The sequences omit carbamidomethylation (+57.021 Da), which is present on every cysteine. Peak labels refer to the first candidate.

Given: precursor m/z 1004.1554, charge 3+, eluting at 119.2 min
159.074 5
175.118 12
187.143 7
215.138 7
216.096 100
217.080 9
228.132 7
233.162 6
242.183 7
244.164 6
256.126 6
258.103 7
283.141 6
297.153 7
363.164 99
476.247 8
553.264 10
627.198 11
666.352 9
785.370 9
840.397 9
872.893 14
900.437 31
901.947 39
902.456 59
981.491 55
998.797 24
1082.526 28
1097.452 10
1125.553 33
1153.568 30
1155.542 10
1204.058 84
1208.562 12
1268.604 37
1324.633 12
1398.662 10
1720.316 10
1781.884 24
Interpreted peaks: -
Proposed sequence: unassigned

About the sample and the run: Digestion: trypsin. What were the spectra measured on? Q Exactive.